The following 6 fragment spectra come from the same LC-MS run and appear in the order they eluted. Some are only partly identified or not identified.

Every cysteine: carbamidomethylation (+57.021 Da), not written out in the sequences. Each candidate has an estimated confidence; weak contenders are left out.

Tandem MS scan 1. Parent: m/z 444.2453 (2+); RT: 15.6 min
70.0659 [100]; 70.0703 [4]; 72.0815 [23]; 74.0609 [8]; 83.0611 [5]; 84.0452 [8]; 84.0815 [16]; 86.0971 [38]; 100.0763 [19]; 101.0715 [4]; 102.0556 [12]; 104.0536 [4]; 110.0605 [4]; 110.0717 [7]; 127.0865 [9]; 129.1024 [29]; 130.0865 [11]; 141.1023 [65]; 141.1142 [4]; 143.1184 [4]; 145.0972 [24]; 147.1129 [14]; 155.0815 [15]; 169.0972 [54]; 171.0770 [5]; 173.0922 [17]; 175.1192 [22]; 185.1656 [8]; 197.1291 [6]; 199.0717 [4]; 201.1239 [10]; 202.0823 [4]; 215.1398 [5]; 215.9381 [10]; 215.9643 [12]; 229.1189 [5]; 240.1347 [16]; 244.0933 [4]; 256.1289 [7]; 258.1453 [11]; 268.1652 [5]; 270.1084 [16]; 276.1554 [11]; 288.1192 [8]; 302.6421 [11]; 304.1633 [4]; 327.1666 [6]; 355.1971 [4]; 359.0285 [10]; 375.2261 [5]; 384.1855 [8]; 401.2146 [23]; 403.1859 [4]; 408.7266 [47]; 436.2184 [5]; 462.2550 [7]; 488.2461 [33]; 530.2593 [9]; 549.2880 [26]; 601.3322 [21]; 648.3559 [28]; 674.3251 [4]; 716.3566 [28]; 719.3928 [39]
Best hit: APAVSSVEK
Estimated confidence: almost certain, 99%
Close rivals: none found
Modifications: none | Share of listed intensity explained: 55% | Bonds covered: 8 of 8 | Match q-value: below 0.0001 | Residues whose order the peaks leave open: none
What each peak is: y1 147.1129; y2 276.1554; y3 375.2261; y4 462.2550; y5 549.2880; y6 648.3559; y7 719.3928; y8(2+) 408.7266; b2 169.0972; b3 240.1347; y1-H2O 129.1024; y1-NH3 130.0865; y2-H2O 258.1453; a2 141.1023; internal VE-CO 201.1239; internal VE 229.1189; internal PAV 268.1652; internal PAVS 355.1971; P immonium 70.0659; V immonium 72.0815; E-H2O immonium 84.0452; K-NH3 immonium 84.0815; E immonium 102.0556

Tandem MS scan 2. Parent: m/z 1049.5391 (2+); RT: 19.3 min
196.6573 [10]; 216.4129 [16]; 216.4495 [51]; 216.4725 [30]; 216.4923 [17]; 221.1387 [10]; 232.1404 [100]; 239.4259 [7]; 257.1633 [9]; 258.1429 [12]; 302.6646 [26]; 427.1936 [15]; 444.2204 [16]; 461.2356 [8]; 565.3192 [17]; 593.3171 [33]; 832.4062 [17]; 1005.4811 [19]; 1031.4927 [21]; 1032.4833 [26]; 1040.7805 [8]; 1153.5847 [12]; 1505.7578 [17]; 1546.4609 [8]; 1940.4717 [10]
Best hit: KAQQHPNSVYITNNDLQK
Estimated confidence: about even, 60%
Close rivals: anything else (about even, 40%)
What each peak is: y7 832.4062; y13 1505.7578; b5 593.3171; b10 1153.5847; y2-H2O 257.1633; y2-NH3 258.1429; a5 565.3192

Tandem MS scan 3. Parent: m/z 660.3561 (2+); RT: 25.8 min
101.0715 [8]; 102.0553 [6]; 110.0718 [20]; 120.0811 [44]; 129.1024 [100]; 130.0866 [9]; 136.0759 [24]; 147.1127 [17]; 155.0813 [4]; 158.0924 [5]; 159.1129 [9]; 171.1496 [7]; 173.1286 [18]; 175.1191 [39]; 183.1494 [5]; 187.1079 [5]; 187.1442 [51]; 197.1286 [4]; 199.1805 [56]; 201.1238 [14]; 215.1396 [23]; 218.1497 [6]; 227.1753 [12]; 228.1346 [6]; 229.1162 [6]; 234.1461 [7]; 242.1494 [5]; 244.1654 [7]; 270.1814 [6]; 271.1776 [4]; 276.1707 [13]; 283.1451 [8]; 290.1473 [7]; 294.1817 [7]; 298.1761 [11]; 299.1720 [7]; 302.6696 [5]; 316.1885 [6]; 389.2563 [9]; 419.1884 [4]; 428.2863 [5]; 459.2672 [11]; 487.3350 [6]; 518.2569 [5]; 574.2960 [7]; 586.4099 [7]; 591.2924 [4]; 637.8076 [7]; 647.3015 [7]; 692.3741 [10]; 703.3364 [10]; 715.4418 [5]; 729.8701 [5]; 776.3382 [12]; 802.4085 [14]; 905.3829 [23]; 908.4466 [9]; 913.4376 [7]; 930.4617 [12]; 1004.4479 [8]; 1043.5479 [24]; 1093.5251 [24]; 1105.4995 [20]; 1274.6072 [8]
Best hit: IIGGASEGGANVFK
Estimated confidence: highly likely, 85%
Close rivals: FKLQVEDVQGR as its M+1 isotope (less likely, 5%)
The fragments do not clearly separate these candidates.
Modifications: none | Share of listed intensity explained: 37% | Bonds covered: 5 of 13 | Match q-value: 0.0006 | Residues whose order the peaks leave open: G3-A5, S6-E7, G8-V12
What each peak is (top candidate): y1 147.1127; y2 294.1817; y7 692.3741; y9 908.4466; y12 1093.5251; b2 227.1753; y1-H2O 129.1024; y1-NH3 130.0866; y2-H2O 276.1707; a2 199.1805; internal IGG 228.1346; internal IGGA 299.1720; E immonium 102.0553; F immonium 120.0811

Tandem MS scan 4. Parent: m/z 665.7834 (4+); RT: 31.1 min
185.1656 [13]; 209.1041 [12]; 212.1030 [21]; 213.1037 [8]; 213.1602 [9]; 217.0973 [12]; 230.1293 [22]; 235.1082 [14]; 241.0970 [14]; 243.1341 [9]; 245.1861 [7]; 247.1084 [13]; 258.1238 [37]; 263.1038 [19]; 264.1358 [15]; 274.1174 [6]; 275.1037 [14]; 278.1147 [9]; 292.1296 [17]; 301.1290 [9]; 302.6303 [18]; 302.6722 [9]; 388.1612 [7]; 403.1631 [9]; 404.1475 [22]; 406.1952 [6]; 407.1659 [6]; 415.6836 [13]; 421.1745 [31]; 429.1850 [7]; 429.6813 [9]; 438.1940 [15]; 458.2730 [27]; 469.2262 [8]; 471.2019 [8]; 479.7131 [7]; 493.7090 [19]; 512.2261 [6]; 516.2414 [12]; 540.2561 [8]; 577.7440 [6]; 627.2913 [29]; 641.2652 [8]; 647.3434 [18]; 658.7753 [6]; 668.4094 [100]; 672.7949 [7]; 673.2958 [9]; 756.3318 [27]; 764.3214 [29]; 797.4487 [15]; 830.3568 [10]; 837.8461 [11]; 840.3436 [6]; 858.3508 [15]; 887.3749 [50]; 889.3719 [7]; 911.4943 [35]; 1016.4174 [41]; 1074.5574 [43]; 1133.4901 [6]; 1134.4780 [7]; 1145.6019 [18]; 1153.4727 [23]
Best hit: FDAHSYHQFPNYHEMESAYMR
Estimated confidence: almost certain, 99%
Close rivals: none found
Modifications: none | Share of listed intensity explained: 36% | Bonds covered: 13 of 20 | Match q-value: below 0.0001 | Residues whose order the peaks leave open: F1-D2, A3-H4, S5-H7, P10-N11, Y19-R21
What each peak is: y3 469.2262; y4 540.2561; y5 627.2913; y6 756.3318; y7 887.3749; y8 1016.4174; y9 1153.4727; y10(2+) 658.7753; y12(2+) 764.3214; y13(2+) 837.8461; b2 263.1038; b4 471.2019; b7 858.3508; b7(2+) 429.6813; b8(2+) 493.7090; b9 1133.4901; b11(2+) 672.7949; b7-H2O 840.3436; a2 235.1082; a7 830.3568; internal HSY 388.1612; internal YHQ 429.1850; internal PNYH 512.2261; internal PNYHE 641.2652; b11(2+) 13C 673.2958
Probable second peptide in the scan: WAYNEPLPVSR/2 at m/z 666.34, with b2 258.1238; y4 458.2730; y6 668.4094; y7 797.4487; y8 911.4943; y9 1074.5574; y10 1145.6019

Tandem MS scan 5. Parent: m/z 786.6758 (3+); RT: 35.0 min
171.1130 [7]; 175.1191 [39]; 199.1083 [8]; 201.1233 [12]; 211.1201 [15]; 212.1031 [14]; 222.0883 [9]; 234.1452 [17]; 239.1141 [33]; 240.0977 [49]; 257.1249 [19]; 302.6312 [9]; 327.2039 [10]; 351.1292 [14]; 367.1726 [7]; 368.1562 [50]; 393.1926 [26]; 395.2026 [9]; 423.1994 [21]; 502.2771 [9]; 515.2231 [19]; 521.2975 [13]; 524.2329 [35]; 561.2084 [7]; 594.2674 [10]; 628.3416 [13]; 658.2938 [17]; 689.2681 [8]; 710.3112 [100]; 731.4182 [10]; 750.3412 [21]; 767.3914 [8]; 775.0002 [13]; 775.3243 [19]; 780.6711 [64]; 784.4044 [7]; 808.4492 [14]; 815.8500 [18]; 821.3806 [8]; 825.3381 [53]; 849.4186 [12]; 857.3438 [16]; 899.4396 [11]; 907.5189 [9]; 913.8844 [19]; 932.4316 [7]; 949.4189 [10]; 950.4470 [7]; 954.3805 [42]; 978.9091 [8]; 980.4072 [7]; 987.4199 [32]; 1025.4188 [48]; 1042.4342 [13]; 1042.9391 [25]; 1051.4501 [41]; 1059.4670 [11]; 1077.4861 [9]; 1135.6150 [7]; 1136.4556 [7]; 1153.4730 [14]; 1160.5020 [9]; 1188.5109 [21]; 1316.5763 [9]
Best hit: QQQFLRDCEQAEDWMSMR
Estimated confidence: almost certain, 99%
Close rivals: none found
Modifications: only the fixed ones | Share of listed intensity explained: 71% | Bonds covered: 12 of 17 | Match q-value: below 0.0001 | Residues whose order the peaks leave open: R6-E9, S16-M17
What each peak is: y1 175.1191; y3 393.1926; y4 524.2329; y5 710.3112; y6 825.3381; y7 954.3805; y8 1025.4188; y9 1153.4730; y13(2+) 857.3438; y14(2+) 913.8844; y15(2+) 987.4199; y16(2+) 1051.4501; b2 257.1249; y9-NH3 1136.4556; y15-NH3(2+) 978.9091; y16-H2O(2+) 1042.4342; y16-NH3(2+) 1042.9391; b2-H2O 239.1141; b2-NH3 240.0977; b3-H2O 367.1726; b3-NH3 368.1562; b4-NH3 515.2231; b6-NH3 784.4044; b7-NH3 899.4396; b8-NH3 1059.4670; b9-NH3 1188.5109; b9-H2O(2+) 594.2674; b10-NH3 1316.5763; b10-H2O(2+) 658.2938; b13-H2O(2+) 815.8500; precursor-H2O(3+) 780.6711; internal RDCE 561.2084

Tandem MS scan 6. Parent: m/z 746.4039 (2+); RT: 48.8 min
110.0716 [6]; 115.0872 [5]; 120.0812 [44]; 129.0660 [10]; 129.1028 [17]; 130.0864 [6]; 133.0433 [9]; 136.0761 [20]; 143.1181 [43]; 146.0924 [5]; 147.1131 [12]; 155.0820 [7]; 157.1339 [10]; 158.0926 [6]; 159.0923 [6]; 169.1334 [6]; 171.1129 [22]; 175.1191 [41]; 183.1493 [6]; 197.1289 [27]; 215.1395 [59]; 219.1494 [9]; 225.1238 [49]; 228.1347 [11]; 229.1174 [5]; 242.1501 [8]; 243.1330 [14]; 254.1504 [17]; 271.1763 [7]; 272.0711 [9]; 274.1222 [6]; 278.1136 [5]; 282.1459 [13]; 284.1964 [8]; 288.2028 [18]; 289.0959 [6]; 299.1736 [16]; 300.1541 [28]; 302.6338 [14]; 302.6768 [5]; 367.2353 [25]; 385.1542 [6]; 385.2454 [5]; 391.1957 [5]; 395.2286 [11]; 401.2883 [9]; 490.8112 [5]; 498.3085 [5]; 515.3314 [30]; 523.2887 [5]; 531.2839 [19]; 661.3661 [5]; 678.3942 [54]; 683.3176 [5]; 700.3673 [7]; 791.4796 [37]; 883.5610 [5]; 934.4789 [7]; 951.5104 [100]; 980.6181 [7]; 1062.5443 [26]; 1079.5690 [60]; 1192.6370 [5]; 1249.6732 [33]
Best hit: ELGLQCLYNLLR
Estimated confidence: almost certain, 99%
Close rivals: none found
Modifications: only the fixed ones | Share of listed intensity explained: 71% | Bonds covered: 10 of 11 | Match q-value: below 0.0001 | Residues whose order the peaks leave open: E1-L2
What each peak is: y1 175.1191; y2 288.2028; y3 401.2883; y4 515.3314; y5 678.3942; y6 791.4796; y7 951.5104; y8 1079.5690; y10 1249.6732; b2 243.1330; b3 300.1541; y1-NH3 158.0926; y2-NH3 271.1763; y4-NH3 498.3085; y5-NH3 661.3661; y7-NH3 934.4789; y8-NH3 1062.5443; b2-H2O 225.1238; b3-H2O 282.1459; b4-H2O 395.2286; b5-H2O 523.2887; b6-H2O 683.3176; a2 215.1395; internal LG-CO 143.1181; internal LG 171.1129; internal NL 228.1347; internal LQ 242.1501; internal CL 274.1222; internal YN 278.1136; internal LGL 284.1964; internal QC 289.0959; internal GLQ 299.1736; internal LYN 391.1957; C(cam) immonium 133.0433; Y immonium 136.0761

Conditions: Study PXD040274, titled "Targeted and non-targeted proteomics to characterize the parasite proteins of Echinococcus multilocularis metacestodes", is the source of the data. The sample originates from Echinococcus multilocularis. Vesicle tissue lysed in 8 M urea, reduced, alkylated, short SDS-PAGE, lane cut into five slices, in-gel trypsin digestion; nanoLC C18 40-min gradient on Q Exactive, data-dependent top-10 label-free acquisition. Sample conditions: material: metacestode vesicle tissue; method: nanoLC C18, Q Exactive, data-dependent label-free. The digestion used trypsin. Fragmentation technique: HCD.